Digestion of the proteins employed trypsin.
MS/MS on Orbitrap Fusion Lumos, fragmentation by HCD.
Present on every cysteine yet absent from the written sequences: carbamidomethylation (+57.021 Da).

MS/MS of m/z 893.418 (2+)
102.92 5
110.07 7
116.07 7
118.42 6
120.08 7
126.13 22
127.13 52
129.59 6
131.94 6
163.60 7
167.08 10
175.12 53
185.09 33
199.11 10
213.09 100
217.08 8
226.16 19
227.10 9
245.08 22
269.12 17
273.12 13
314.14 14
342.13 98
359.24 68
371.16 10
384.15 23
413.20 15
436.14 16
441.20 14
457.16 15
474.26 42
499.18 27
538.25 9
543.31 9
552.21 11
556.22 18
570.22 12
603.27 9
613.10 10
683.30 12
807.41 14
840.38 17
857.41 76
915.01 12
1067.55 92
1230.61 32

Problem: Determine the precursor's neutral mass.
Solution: Neutral mass: 1784.821 Da; formula: (m/z − 1.00728) × 2.

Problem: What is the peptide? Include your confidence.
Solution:
1. PDEVDYPIPGNDDAIR [0.99]

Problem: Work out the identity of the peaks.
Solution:
y1 175.12
a2 185.09
b2 213.09
internal-DE-CO 217.08
internal-DE 245.08
internal-PGN 269.12
a3 314.14
b3 342.13
y3 359.24
internal-PGND 384.15
a4 413.20
b4 441.20
y4 474.26
internal-PGNDD 499.18
b5 556.22
internal-PGNDDA 570.22
y8-NH3 840.38
y8 857.41
y10 1067.55
y11 1230.61

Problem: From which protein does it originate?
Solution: Small ribosomal subunit protein uS2 (rpsB, A0AA45R2M8), residues 193 to 208.

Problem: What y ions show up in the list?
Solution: y1, y3, y4, y8, y10 and y11.

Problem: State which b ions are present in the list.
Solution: b2, b3, b4 and b5.

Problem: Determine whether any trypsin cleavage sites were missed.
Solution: No site was missed.